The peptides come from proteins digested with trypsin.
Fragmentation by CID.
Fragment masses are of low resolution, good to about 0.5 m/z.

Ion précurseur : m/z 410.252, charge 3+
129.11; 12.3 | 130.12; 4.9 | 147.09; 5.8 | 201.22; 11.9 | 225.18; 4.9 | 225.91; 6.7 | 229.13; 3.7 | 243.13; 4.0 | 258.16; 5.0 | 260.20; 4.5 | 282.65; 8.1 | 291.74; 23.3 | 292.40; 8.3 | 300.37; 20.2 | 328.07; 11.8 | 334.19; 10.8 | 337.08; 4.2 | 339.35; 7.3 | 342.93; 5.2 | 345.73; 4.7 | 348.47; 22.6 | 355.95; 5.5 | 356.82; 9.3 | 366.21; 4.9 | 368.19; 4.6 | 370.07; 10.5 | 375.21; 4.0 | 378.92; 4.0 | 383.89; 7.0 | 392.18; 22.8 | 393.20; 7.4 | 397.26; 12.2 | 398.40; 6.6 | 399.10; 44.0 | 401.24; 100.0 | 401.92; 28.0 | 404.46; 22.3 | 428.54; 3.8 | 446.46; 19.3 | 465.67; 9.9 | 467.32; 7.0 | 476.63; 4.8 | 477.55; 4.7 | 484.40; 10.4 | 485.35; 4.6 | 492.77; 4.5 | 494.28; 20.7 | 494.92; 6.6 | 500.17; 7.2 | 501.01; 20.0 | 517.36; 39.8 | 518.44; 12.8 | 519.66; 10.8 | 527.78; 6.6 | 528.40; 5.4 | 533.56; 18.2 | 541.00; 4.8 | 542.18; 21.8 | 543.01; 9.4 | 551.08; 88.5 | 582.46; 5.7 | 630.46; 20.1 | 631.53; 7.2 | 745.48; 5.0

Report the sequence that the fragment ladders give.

For precursor m/z 410.252 and charge 3+: neutral mass 1227.734 Da.

Here is the y series, read from the C-terminus and starting from water plus a proton (19.018):
y1 147.09: +128.07 = K/Q
y2 260.20: +113.11 = L/I
y3 446.46: +186.26 = W
y4 517.36: +70.90 = A
y5 630.46: +113.10 = L/I
y6 745.48: +115.02 = D
Remaining mass between the last y ion and MH+: 483.26 = a stretch that the mass alone does not identify

Sequence with mass gaps: [gap 483.26]DLAWL(K/Q). L stands for leucine or isoleucine, which have the same mass.

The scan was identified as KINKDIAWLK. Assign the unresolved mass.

KINK accounts for the 483.26 gap (calc. 483.317).
Total: 1227.734 Da calculated, 1227.734 Da from the precursor.

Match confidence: 99%
Marked peaks:
ion	m/z
y(1)-H2O	129.11
y(1)	147.09
b(2)-NH3	225.18
y(2)	260.20
b(5)²⁺	300.37
b(6)²⁺	356.82
b(7)²⁺	392.18
precursor-H2O³⁺	404.46
y(3)	446.46
b(4)-NH3	467.32
b(4)	484.40
y(8)²⁺	494.28
y(4)	517.36
y(4) M+1	518.44
b(9)²⁺ or y(9)-H2O²⁺	542.18
y(9)²⁺	551.08
y(5)	630.46
y(5) M+1	631.53
y(6)	745.48